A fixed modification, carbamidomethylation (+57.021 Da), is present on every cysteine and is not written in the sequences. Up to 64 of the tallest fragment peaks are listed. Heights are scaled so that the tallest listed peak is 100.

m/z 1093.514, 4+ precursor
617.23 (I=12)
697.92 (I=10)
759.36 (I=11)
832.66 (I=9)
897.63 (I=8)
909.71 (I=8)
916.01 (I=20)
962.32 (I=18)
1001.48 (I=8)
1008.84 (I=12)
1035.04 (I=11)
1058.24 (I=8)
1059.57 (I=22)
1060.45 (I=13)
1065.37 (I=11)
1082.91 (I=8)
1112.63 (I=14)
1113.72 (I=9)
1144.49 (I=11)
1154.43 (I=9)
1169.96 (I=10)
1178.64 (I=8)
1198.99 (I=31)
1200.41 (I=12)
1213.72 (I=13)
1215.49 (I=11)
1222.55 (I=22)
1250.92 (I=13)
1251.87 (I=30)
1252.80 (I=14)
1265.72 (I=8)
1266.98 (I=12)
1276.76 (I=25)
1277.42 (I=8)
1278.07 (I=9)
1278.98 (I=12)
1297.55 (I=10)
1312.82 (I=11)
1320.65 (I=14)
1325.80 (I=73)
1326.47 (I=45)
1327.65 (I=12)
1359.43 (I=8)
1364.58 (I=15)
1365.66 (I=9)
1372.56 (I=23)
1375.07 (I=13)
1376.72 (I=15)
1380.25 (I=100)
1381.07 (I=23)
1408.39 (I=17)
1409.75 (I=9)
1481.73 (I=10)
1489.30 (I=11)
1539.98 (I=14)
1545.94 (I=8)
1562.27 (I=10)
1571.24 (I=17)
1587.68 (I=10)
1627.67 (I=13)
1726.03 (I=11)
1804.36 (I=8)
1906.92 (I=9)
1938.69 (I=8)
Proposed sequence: HPYFYAPELLYYANKYNGVFQECCQAE(me)DKGACLLPK
Posterior probability: 0.30
Could also be: anything else [0.70]
Neutral mass: 4370.027 Da
Matched peaks: 1372.56 y23^2+, 1376.72 b11-18 or b34^3+, 1112.63 y19^2+, 1250.92 y21^2+, 1627.67 y27^2+, 1144.49 y10, 1215.49 y11, 1489.30 y25^2+, 1169.96 y20^2+, 697.92 b11^2+, 832.66 y14^2+, 1001.48 y9

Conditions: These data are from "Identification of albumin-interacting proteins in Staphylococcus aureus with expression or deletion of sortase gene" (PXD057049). Sample species: Staphylococcus aureus. The sample: genotype: wild type; treatment: albumin bait; extract: albumin pull-down. Proteolytic enzyme: trypsin. Instrument = LTQ Orbitrap Elite; fragmentation = CID. Low-resolution MS/MS; allow 0.5 m/z on fragment masses.